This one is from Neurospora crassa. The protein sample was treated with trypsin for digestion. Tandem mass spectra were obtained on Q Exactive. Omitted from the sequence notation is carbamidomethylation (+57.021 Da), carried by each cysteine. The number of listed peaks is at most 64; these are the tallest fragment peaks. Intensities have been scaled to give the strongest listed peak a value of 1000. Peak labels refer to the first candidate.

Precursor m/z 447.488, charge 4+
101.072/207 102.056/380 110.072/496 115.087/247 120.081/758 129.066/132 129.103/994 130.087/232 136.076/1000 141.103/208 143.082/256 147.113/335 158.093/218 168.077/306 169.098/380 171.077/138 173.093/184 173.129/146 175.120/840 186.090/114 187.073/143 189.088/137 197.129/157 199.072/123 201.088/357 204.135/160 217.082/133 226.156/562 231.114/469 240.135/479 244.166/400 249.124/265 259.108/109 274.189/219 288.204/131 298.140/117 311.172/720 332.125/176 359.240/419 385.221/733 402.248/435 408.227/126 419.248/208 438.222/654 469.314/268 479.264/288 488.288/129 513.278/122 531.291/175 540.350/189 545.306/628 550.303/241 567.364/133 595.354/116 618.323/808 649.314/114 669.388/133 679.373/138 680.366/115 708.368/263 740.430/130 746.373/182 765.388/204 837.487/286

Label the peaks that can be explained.
147.113 -> y1; 244.166 -> y2; 469.314 -> y4; 540.350 -> y5; 669.388 -> y6; 740.430 -> y7; 837.487 -> y8; 419.248 -> y8 2+; 169.098 -> b2; 240.135 -> b3; 311.172 -> b4; 408.227 -> b5; 479.264 -> b6; 550.303 -> b7; 129.103 -> y1-H2O; 130.087 -> y1-NH3; 226.156 -> y2-H2O; 141.103 -> a2; 298.140 -> internal EPA; 102.056 -> imm(E)

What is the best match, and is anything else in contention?
PAAAPAAAAEEPAEAPKPK
Certainty: confident
Other contenders: none in contention

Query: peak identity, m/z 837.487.
The ion y8 accounts for m/z 837.487: the last 8 residues (PAEAPKPK), charge 1+.

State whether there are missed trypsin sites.
It has none.